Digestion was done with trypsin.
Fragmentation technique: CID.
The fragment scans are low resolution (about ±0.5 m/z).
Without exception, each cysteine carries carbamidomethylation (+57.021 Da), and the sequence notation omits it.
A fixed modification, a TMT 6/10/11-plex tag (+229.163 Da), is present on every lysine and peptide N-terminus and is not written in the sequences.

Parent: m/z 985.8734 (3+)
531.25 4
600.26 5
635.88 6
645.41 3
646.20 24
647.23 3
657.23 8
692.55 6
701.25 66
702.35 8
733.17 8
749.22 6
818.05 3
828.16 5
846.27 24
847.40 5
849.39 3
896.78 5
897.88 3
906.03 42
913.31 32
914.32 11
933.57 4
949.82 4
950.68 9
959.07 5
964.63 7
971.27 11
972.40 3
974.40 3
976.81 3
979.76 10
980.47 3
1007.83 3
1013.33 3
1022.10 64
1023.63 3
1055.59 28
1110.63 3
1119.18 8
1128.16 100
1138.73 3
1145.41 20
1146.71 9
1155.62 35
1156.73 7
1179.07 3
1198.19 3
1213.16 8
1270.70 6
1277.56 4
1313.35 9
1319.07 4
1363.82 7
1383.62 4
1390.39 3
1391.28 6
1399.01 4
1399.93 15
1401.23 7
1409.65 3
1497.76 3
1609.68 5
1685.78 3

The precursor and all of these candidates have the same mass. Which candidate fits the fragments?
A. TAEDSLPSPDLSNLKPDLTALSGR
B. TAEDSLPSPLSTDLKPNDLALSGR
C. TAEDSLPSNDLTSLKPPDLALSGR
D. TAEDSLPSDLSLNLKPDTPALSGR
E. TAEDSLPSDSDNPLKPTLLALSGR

Select D (TAEDSLPSDLSLNLKPDTPALSGR). Matched b and y ions stand at 12 for A, 12 for B, 14 for C, 27 for D and 13 for E.

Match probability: 99%
Matched peaks: 600.26 (y6), 701.25 (y7 +T), 913.31 (y9 +PD), 1270.70 (y10 +K), 1383.62 (y11 +L), 1497.76 (y12 +N), 749.22 (y12++), 849.39 (y14++ +SL), 906.03 (y15++ +L), 1055.59 (y18++ +PSD), 1155.62 (y20++ +SL), 1213.16 (y21++ +D), 1277.56 (y22++ +E), 1313.35 (y23++ +A), 531.25 (b3 +TAE), 646.20 (b4 +D), 733.17 (b5 +S), 846.27 (b6 +L), 1145.41 (b9 +PSD), 1685.78 (b14), 1022.10 (b15++ +K), 1128.16 (b17++ +PD), 1319.07 (b21++), 1391.28 (b23++ +SG), 1146.71 (y20-H2O++), 979.76 (prec-H2O+++), 647.23 (b4 isotope), 702.35 (y7 isotope), 847.40 (b6 isotope), 914.32 (y9 isotope)